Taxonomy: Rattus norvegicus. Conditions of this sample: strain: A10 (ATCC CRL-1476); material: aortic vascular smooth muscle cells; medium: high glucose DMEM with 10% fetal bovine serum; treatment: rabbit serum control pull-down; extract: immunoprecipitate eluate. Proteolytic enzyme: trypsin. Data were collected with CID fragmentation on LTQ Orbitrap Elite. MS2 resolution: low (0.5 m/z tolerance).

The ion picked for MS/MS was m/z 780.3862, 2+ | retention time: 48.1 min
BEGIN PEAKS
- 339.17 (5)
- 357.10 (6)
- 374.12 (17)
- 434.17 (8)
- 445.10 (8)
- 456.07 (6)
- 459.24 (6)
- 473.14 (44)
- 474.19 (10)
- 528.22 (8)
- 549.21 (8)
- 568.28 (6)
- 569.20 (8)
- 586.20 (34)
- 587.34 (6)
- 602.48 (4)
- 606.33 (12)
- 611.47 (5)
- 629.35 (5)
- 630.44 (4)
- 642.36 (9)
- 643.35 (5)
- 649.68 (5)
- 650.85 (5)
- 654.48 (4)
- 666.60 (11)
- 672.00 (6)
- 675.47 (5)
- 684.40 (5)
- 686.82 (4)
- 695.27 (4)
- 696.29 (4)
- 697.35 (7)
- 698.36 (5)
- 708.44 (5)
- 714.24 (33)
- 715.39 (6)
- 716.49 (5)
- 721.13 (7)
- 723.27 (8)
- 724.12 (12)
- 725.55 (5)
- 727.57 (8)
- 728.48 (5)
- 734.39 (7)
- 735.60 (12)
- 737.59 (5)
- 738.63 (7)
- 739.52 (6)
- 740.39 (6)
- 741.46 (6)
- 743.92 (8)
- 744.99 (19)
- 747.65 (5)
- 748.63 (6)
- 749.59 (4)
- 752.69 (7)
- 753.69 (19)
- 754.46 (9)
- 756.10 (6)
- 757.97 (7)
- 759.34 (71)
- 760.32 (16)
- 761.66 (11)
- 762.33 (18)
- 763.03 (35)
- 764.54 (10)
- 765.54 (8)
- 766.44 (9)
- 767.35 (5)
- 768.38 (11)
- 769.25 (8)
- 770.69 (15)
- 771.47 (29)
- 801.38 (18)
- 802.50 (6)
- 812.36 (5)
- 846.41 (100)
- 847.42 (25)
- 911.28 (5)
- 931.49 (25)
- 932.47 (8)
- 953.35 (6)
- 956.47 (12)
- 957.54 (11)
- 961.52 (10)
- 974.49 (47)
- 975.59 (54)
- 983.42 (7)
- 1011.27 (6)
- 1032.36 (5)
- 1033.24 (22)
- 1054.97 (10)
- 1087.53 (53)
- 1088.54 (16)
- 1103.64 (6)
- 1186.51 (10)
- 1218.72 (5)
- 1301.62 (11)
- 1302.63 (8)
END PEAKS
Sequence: (cam)-NSDVLQSPLDSTAR
Match probability: 50%
Runners-up: NSD(cam)VLQSPLDSTAR 10%
The doubt is over which residue is modified.
Annotated peaks, assuming the first: 357.10 [b3-NH3], 374.12 [b3], 434.17 [y4], 445.10 [a4], 456.07 [b4-NH3], 473.14 [b4], 474.19 [b4 isotope], 549.21 [y5], 568.28 [b5-H2O], 569.20 [b5-NH3], 586.20 [b5], 587.34 [b5 isotope], 696.29 [b6-H2O], 697.35 [b6-NH3], 714.24 [b6], 715.39 [b6 isotope], 759.34 [y7], 760.32 [y7 isotope], 771.47 [parent-H2O++], 801.38 [b7], 802.50 [b7 isotope], 846.41 [y8], 847.42 [y8 isotope], 956.47 [y9-H2O], 974.49 [y9], 1087.53 [y10], 1088.54 [y10 isotope], 1186.51 [y11], 1301.62 [y12], 1302.63 [y12 isotope]